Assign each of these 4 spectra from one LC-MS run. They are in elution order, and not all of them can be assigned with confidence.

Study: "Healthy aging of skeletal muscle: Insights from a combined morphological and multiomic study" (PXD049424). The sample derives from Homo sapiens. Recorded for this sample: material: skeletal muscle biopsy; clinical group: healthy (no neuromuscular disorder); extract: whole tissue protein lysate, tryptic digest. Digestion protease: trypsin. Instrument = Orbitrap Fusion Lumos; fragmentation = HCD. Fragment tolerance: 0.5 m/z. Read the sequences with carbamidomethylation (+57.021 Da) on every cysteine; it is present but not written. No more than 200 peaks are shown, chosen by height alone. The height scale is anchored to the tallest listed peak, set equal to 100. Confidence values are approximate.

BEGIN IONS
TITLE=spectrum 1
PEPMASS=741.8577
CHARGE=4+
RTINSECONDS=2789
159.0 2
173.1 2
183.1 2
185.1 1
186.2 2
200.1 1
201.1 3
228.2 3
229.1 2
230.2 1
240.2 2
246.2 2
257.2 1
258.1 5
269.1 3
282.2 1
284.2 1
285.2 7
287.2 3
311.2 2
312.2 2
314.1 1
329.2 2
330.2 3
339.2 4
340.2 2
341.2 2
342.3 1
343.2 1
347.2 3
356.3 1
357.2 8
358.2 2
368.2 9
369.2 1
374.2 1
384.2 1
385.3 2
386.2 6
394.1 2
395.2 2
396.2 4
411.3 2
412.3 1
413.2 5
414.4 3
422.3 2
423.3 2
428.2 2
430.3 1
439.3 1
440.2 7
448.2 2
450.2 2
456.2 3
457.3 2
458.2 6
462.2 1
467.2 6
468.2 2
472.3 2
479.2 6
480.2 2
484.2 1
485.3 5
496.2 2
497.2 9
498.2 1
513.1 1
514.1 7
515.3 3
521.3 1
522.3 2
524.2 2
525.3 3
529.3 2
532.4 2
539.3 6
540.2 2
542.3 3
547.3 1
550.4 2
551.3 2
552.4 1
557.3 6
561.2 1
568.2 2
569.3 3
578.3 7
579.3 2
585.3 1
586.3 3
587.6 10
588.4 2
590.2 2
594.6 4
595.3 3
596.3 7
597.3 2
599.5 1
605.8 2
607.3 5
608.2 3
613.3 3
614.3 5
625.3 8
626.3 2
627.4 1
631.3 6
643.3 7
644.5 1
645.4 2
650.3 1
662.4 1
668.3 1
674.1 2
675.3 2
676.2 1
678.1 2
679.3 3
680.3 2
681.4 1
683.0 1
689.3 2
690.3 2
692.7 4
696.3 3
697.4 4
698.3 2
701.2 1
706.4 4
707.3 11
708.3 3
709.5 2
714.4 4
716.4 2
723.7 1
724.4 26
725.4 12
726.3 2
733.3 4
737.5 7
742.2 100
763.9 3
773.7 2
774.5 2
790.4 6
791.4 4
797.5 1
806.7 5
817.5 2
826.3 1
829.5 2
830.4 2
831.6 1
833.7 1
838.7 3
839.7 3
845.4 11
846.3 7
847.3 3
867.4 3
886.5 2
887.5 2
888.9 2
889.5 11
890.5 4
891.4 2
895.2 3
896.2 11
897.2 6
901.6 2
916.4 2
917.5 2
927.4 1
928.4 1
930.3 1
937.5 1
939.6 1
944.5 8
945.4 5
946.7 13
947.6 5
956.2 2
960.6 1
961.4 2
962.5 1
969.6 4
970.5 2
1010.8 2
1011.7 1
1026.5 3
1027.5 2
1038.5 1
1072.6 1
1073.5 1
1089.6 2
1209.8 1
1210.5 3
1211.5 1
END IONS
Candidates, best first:
#1 WERPFEVKDTEEEDFHVDQVTTVK at M+1 (90%)
Matched peaks: y2 at 246.2, b4++ at 285.2, y3 at 347.2, b6++ at 423.3, y4 at 448.2, b3 at 472.3, y5 at 547.3, b4 at 569.3, y10++ at 587.6, b9++ at 594.6, y6 at 675.3, y6 isotope at 676.2, y18+++ at 707.3, b5 at 716.4, y7 at 790.4, y7 isotope at 791.4, b6 at 845.4, b6 isotope at 846.3, y8 at 889.5, y8 isotope at 890.5, b14++ at 896.2, b7 at 944.5, b7 isotope at 945.4, y16++ at 946.7, b15++ at 969.6, y17++ at 1010.8, y9 at 1026.5, y9 isotope at 1027.5, b8 at 1072.6

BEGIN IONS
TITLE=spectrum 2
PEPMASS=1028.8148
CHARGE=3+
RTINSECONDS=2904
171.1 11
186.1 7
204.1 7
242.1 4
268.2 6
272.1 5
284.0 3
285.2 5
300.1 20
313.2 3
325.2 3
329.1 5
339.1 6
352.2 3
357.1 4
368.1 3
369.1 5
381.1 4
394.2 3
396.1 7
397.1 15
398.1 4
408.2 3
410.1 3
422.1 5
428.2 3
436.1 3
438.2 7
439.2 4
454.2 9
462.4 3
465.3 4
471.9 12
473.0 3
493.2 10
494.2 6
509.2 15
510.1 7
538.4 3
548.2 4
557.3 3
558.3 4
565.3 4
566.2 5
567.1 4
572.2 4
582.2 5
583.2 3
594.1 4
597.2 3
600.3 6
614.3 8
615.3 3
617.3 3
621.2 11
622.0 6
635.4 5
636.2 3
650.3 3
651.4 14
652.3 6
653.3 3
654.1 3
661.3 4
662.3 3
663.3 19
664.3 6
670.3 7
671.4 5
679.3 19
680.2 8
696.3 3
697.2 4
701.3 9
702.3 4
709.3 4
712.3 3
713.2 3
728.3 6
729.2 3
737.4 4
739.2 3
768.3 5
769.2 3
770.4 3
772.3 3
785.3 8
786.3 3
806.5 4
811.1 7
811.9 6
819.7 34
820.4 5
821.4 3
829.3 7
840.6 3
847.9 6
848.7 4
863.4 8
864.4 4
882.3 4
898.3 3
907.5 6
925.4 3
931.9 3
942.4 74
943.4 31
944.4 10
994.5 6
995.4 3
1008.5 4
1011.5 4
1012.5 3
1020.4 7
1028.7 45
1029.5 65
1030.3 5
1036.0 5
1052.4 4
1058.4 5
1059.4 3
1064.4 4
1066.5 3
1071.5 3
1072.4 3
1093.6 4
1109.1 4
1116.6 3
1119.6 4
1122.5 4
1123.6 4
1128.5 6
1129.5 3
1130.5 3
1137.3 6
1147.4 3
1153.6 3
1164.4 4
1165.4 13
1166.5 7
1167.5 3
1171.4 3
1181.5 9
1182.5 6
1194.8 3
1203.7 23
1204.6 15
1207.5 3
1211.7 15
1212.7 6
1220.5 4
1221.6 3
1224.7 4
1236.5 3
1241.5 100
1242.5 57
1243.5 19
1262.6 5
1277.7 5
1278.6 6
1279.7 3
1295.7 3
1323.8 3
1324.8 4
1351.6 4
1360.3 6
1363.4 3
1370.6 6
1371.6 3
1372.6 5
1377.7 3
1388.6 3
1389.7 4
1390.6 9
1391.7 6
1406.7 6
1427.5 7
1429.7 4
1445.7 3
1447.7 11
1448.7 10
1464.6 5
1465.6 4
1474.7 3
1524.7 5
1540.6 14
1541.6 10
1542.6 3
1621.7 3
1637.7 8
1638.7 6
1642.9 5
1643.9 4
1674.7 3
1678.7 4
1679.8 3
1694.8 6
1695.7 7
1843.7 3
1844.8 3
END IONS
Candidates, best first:
#1 GLP[Oxidation]GPPGAP[Oxidation]GPQGFQGPP[Oxidation]GEP[Oxidation]GEP[Oxidation]GASGPMGPR (35%)
#2 GLP[Oxidation]GPP[Oxidation]GAPGPQGFQGPP[Oxidation]GEP[Oxidation]GEP[Oxidation]GASGPMGPR (25%)
#3 GLPGPP[Oxidation]GAPGP[Oxidation]QGFQGPP[Oxidation]GEP[Oxidation]GEP[Oxidation]GASGPMGPR (5%)
Too few site-determining ions to place the modification firmly.
Matched peaks, assuming the first: b2 at 171.1, y2 at 272.1, y3 at 329.1, b5 at 438.2, y10++ at 471.9, y5 at 557.3, y6 at 614.3, y6 isotope at 615.3, y13++ at 621.2, b8 at 663.3, b8 isotope at 664.3, y7 at 701.3, y7 isotope at 702.3, y8 at 772.3, y17++ at 819.7, y10 at 942.4, y10 isotope at 943.4, b12 at 1058.4, b12 isotope at 1059.4, y11 at 1071.5, y25++ at 1211.7, y13 at 1241.5, y13 isotope at 1242.5, b14 at 1262.6, y14 at 1370.6, y14 isotope at 1371.6, b15 at 1390.6, b15 isotope at 1391.7, y15 at 1427.5, b16 at 1447.7, b16 isotope at 1448.7, y16 at 1540.6, y16 isotope at 1541.6, y17 at 1637.7, y17 isotope at 1638.7, y18 at 1694.8, y18 isotope at 1695.7, b20 at 1843.7, b20 isotope at 1844.8

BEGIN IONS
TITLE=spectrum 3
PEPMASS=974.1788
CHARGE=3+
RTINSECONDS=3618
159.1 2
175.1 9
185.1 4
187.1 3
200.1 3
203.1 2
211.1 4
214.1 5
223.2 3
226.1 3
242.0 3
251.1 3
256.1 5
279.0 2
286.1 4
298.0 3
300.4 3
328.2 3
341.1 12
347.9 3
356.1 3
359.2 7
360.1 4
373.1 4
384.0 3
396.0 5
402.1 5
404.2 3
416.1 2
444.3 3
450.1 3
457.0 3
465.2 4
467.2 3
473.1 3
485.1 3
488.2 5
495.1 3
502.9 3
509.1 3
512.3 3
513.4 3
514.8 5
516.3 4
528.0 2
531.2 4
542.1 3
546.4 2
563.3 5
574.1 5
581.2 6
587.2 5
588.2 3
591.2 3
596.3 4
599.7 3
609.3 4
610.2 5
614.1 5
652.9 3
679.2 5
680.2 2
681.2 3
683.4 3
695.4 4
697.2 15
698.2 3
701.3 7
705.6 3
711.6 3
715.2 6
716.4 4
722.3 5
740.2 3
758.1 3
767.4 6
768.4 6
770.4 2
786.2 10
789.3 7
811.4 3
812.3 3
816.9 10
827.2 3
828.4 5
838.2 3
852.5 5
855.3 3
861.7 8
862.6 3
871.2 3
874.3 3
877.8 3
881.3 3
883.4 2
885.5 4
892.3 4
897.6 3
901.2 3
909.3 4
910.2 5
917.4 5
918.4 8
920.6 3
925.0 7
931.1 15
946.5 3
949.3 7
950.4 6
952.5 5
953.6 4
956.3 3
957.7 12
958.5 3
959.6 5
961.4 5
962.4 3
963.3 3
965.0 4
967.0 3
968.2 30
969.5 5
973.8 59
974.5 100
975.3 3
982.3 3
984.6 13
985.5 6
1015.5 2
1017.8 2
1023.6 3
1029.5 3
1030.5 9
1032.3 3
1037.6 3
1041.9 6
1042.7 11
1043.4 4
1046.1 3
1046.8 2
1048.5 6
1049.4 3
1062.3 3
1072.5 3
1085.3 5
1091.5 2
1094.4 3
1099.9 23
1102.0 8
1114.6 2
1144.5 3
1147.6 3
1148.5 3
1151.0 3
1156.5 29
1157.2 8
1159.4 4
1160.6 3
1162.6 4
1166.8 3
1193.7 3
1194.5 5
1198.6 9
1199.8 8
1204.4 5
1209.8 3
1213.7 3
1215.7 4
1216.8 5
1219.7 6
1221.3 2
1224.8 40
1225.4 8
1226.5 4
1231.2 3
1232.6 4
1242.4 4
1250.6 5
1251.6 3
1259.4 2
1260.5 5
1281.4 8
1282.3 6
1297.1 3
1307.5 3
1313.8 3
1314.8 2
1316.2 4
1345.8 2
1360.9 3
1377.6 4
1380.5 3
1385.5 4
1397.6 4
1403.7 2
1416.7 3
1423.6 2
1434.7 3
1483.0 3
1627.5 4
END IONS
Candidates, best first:
#1 ETQLHLDDALRGQEDLKEQLAIVER at M+1 (98%)
Matched peaks: y1 at 175.1, a2 at 203.1, y2-H2O at 286.1, b3-H2O at 341.1, b3 at 359.2, y4 at 516.3, y5 at 587.2, b5 at 609.3, y13++ at 786.2, y7 at 828.4, b15++ at 861.7, y24+++ at 931.1, y16++ at 949.3, b8 at 952.5, y8 at 957.7, y8 isotope at 958.5, precursor-H2O+++ at 968.2, y17++ at 984.6, y19++ at 1099.9, b19-NH3++ or b19-H2O++ at 1102.0, y20++ at 1156.5, y10 at 1198.6, y10 isotope at 1199.8, y21++ at 1224.8, y22++ at 1281.4, y11 at 1313.8, y11 isotope at 1314.8

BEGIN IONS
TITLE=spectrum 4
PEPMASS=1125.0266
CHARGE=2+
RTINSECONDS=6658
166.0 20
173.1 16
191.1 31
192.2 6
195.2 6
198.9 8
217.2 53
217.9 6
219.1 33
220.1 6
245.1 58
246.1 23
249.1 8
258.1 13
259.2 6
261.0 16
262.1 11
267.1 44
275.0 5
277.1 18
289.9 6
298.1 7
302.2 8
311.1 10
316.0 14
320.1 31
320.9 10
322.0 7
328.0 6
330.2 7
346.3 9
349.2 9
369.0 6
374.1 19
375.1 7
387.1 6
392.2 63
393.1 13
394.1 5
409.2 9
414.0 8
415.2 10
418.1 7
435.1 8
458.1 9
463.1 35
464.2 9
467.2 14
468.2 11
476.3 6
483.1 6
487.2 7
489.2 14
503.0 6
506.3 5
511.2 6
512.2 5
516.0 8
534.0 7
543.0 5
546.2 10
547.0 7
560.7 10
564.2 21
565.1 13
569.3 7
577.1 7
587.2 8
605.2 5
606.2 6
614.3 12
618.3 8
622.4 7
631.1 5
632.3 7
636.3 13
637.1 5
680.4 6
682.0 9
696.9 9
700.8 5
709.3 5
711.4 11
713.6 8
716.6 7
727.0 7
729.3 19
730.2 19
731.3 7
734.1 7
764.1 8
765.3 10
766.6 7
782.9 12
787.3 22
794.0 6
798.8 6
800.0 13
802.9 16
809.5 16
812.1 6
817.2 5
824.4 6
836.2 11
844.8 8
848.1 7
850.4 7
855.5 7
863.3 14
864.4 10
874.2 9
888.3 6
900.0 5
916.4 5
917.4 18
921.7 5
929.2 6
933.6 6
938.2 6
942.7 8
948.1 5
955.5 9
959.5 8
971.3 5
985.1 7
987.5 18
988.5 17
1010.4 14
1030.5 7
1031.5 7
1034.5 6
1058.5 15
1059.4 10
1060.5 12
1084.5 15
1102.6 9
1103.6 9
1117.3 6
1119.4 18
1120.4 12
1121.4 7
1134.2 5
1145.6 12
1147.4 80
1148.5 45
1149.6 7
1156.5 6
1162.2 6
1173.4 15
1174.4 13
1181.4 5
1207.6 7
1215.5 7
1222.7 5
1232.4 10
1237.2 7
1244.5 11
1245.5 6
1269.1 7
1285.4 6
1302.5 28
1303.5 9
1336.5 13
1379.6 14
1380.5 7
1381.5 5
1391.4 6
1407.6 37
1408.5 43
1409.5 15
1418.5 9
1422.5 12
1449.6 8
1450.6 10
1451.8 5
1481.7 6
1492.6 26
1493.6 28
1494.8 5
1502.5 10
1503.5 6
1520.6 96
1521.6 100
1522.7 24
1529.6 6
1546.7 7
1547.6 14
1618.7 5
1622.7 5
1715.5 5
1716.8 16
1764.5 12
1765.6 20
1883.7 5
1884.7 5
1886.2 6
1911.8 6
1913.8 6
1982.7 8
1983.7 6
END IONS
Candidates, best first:
#1 AFEDAAEEFHPYIPFFATF (90%)
Matched peaks: y1 at 166.0, a2 at 191.1, b2 at 219.1, y2-H2O at 249.1, y2 at 267.1, a3 at 320.1, b3-H2O at 330.2, a4 at 435.1, b4 at 463.1, b4 isotope at 464.2, y4-H2O at 467.2, b6-H2O at 587.2, b6 at 605.2, y5-H2O at 614.3, y5 at 632.3, y6 at 729.3, b14++ at 809.5, y7-H2O at 824.4, b8 at 863.3, b8 isotope at 864.4, b9 at 1010.4, y9-H2O at 1084.5, y9 at 1102.6, a10 at 1119.4, b10 at 1147.4, b10 isotope at 1148.5, b11 at 1244.5, b11 isotope at 1245.5, b12 at 1407.6, a13 at 1492.6, b13-H2O at 1502.5, b13-H2O isotope at 1503.5, b13 at 1520.6, b13 isotope at 1521.6, b16 at 1911.8, b17 at 1982.7, b17 isotope at 1983.7